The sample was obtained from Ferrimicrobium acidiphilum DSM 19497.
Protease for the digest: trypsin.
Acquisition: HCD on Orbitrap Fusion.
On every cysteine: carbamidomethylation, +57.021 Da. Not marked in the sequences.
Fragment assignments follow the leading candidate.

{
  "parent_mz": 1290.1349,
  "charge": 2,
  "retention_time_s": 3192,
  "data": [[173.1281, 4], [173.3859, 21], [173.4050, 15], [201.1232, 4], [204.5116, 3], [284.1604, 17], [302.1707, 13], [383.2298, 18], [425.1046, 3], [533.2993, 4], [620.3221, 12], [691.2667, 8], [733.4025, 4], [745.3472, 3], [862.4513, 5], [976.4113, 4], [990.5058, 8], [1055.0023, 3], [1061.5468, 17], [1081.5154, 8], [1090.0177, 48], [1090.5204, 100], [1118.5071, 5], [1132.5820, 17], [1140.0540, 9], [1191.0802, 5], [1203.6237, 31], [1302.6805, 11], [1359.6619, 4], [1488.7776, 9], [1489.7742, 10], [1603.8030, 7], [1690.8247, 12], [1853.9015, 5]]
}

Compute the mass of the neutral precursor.
From (m/z − 1.00728) × 2 we get 2578.255 Da.

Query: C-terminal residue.
K, lysine.

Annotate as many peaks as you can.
[(1090.5204, "y(20) 2+ isotope"), (1090.0177, "y(20) 2+"), (1203.6237, "y(12)"), (383.2298, "b(4)-H2O"), (1061.5468, "y(10)"), (284.1604, "b(3)-H2O"), (1132.5820, "y(11)"), (302.1707, "b(3)"), (1690.8247, "y(16)"), (620.3221, "y(6)"), (1302.6805, "y(13)"), (1489.7742, "y(14) isotope"), (1488.7776, "y(14)"), (990.5058, "y(9)"), (1081.5154, "y(20)-NH3 2+"), (691.2667, "internal PNNYSD"), (1603.8030, "y(15)"), (862.4513, "y(8)"), (1853.9015, "y(17)"), (733.4025, "y(7)"), (533.2993, "y(5)"), (201.1232, "b(2)"), (173.1281, "a(2)")]

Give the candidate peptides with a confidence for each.
SITVPNNYSDWVAAAQEISSELGK (99%)

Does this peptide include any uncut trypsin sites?
No, none.